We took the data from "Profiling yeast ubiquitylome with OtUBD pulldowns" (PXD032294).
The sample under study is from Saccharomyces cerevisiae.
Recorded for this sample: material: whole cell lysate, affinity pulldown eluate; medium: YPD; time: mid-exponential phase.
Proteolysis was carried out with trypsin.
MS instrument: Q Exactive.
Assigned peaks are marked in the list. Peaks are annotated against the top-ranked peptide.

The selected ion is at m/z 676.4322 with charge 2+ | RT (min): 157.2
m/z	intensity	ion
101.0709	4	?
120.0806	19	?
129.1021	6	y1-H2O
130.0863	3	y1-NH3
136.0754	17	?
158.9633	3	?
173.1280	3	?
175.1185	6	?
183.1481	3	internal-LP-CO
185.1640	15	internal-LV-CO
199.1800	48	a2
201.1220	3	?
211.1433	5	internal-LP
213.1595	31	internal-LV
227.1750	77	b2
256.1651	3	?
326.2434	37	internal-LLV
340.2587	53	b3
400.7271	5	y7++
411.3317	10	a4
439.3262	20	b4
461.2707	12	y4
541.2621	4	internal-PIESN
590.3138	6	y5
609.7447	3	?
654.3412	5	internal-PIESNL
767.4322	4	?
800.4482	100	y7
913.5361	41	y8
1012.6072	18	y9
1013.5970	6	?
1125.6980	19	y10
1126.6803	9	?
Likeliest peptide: LLLVLPIESNLK
Assignment confidence: near certain, 99%
PTMs: none
Formula: C64H114N14O17
Calculated monoisotopic mass: 1350.8486 Da
Mass error: +0.9 ppm
Intensity explained: 87%
Bond coverage: 6 of 11
Protein: Inhibitory regulator protein IRA1 (IRA1, P18963)
Location: 27-38
Organism: Saccharomyces cerevisiae